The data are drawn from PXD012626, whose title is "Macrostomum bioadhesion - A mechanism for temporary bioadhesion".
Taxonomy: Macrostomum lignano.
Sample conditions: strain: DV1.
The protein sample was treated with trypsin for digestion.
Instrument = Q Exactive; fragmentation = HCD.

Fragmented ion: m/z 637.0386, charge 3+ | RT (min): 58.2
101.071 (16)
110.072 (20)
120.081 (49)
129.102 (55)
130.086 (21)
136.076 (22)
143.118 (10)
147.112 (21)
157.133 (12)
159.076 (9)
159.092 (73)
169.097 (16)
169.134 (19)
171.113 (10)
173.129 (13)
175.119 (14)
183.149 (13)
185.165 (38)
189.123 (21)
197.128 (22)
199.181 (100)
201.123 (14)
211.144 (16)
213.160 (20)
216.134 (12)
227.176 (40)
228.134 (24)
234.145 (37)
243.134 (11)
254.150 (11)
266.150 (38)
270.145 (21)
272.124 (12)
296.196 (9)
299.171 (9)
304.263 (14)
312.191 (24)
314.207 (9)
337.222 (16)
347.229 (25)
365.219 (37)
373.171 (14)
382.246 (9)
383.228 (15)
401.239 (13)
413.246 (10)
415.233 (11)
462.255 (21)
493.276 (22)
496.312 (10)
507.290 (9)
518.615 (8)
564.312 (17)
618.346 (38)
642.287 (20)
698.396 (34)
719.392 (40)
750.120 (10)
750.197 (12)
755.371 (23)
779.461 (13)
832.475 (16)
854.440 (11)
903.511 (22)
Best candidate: LLSSLPPAVQALTGVDLSK
Match probability: 0.99
Elemental formula: C86H149N21O27
Calculated mass: 1908.0932 Da
Explained intensity: 53%
Backbone bonds with an ion: 13 of 18
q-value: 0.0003
Measured neutral mass: 1908.094 Da
Fragment ions: y1 147.112, y2 234.145, y3 347.229, y4 462.255, y6 618.346, y7 719.392, y8 832.475, y9 903.511, y14 2+ 698.396, b2 227.176, b3 314.207, b4 401.239, b8 779.461, y1-H2O 129.102, y1-NH3 130.086, y2-H2O 216.134, y10-H2O 2+ 507.290, b3-H2O 296.196, b4-H2O 383.228, b5-H2O 496.312, a2 199.181, internal PPA 266.150, internal GVD 272.124, internal AVQ 299.171, internal PPAV 365.219, internal TGVD 373.171, internal PPAVQ 493.276, internal PPAVQA 564.312, immonium Q 101.071